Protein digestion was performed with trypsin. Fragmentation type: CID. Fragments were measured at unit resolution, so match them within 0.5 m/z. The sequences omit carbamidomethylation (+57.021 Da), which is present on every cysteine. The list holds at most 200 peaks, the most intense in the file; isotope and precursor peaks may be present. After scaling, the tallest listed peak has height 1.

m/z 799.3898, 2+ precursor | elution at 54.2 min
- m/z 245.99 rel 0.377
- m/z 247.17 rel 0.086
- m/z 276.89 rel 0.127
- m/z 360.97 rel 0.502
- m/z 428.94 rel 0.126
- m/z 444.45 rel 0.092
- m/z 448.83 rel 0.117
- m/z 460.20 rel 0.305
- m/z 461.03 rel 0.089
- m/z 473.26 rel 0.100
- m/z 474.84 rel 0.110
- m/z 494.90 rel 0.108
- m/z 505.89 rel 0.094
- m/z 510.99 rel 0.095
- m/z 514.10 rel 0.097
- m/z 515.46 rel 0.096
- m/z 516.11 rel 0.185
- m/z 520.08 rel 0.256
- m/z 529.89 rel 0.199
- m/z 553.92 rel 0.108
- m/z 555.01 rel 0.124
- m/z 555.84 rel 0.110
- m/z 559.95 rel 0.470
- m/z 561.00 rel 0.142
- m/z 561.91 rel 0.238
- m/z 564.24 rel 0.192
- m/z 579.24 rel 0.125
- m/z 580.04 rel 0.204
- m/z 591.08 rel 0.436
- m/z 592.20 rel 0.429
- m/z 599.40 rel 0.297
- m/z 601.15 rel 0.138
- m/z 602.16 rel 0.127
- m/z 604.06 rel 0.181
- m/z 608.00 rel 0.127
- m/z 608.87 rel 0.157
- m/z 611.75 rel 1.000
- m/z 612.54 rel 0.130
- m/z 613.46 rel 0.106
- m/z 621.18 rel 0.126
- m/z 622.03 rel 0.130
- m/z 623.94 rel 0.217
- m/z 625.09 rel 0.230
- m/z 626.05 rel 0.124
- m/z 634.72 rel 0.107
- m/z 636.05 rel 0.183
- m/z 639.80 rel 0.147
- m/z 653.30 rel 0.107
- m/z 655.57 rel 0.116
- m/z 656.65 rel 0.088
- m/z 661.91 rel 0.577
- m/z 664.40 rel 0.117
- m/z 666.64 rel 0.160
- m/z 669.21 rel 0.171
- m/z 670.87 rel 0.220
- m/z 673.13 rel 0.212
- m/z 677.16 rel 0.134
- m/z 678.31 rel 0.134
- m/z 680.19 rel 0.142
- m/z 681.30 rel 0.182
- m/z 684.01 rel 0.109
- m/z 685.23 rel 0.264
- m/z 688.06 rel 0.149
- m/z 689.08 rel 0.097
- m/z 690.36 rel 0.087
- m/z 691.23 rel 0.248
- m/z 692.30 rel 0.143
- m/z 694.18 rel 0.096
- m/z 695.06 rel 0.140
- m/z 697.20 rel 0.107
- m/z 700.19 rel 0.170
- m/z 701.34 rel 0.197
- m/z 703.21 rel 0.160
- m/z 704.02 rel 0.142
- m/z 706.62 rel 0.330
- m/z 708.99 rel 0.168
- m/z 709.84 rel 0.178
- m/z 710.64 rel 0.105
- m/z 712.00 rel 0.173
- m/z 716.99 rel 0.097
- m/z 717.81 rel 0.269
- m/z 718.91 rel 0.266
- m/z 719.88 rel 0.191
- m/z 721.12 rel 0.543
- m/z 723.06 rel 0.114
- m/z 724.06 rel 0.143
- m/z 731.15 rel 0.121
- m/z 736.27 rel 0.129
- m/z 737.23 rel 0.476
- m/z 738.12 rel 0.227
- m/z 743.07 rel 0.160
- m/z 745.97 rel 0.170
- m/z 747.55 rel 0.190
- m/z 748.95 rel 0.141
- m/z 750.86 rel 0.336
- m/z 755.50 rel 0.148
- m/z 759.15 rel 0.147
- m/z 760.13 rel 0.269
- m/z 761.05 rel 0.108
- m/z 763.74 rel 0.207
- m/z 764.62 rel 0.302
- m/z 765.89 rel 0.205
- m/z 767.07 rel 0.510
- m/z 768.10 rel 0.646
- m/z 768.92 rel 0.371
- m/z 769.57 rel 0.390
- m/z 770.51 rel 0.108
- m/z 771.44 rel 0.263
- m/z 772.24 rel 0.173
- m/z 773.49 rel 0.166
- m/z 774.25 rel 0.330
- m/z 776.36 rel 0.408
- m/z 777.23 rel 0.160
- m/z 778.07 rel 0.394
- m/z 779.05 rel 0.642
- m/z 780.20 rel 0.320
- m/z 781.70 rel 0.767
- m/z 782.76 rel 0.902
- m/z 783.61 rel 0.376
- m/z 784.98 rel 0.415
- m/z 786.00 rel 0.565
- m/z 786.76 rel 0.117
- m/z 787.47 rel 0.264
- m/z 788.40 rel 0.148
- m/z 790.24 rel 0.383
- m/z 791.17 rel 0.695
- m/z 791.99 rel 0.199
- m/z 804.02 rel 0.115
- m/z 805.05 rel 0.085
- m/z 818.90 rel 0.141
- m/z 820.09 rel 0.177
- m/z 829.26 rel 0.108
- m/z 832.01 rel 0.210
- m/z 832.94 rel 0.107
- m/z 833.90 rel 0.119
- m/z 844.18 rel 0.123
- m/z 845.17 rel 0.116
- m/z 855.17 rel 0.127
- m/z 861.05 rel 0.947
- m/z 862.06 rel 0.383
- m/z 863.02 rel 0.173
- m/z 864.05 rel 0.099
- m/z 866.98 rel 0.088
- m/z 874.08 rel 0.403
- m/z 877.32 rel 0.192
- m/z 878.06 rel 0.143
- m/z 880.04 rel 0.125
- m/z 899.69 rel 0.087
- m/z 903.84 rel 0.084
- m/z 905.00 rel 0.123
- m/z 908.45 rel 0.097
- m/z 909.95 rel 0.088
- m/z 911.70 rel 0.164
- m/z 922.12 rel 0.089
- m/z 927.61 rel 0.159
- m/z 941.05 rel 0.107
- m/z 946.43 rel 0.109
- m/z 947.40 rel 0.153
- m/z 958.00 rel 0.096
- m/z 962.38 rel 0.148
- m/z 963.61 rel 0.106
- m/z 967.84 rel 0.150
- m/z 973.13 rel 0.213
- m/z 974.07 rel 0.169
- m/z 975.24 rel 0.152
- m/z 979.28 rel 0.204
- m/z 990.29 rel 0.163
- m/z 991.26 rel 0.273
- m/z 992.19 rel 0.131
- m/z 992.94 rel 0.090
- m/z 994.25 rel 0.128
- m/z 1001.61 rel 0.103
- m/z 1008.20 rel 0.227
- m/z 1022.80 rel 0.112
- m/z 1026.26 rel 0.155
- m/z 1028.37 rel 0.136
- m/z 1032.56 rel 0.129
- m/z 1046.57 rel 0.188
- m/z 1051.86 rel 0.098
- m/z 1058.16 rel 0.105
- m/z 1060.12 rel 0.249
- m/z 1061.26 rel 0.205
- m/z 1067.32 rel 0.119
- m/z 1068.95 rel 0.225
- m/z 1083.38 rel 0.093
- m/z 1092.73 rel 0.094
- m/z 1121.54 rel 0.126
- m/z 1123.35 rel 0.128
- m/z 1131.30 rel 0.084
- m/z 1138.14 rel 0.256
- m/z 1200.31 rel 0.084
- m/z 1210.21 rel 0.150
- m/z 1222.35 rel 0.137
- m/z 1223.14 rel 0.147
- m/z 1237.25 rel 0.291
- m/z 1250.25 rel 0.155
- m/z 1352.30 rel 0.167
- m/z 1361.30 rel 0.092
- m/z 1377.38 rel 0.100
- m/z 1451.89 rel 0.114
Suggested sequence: IYAEM[+15.9949]IGNVMVDAR
Conf.: 65%
Could also be: IYAEMIGNVM[+15.9949]VDAR (30%)
The peaks do not settle the modification site.
Annotated peaks, taking the likeliest candidate: y8 at 861.05; p-NH3^2+ at 791.17; y3 at 360.97; b6 at 737.23; y5 at 591.08; p-H2O^2+ at 790.24; y8 isotope at 862.06; y2 at 245.99; y4 at 460.20; b6 isotope at 738.12; y6-NH3 at 673.13; b9-NH3 at 990.29; b2 at 276.89; y4 isotope at 461.03